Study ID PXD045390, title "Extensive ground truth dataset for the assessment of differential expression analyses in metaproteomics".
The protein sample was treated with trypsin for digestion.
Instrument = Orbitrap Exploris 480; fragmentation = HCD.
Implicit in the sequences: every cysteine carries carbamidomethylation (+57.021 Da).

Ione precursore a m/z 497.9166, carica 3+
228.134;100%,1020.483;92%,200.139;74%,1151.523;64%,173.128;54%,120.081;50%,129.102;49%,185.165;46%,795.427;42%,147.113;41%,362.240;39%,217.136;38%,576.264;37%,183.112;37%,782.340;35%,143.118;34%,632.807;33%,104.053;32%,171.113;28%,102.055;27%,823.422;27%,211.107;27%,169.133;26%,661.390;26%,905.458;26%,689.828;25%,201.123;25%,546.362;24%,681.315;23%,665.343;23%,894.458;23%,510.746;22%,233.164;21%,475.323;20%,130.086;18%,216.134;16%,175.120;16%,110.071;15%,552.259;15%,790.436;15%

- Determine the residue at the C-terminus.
  It is lysine (K).

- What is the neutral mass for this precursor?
  Mass (neutral) 1490.728 Da, computed as (m/z − 1.00728) × 3.

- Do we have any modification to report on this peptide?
  The answer is no.

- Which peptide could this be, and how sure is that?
  INLMDDEDAISKK
Reliability: 99%

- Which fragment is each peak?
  {"Imm-E": 102.055, "Imm-M": 104.053, "y1-H2O+": 129.102, "y1-NH3+": 130.086, "y1+": 147.113, "int IS-CO": 173.128, "int IS-H2O": 183.112, "a2+": 200.139, "int IS": 201.123, "b2-NH3+": 211.107, "int SK": 216.134, "b2+": 228.134, "y3+": 362.240, "y4+": 475.323, "y9++": 510.746, "y5+": 546.362, "y10++": 576.264, "y11++": 632.807, "y6+": 661.390, "y12-NH3++": 681.315, "y12++": 689.828, "y7+": 790.436, "y8+": 905.458, "y9+": 1020.483, "y10+": 1151.523}

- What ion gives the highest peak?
  Identity of m/z 228.134: b2+ - the first 2 residues (IN), charge 1+.

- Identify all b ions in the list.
  b2.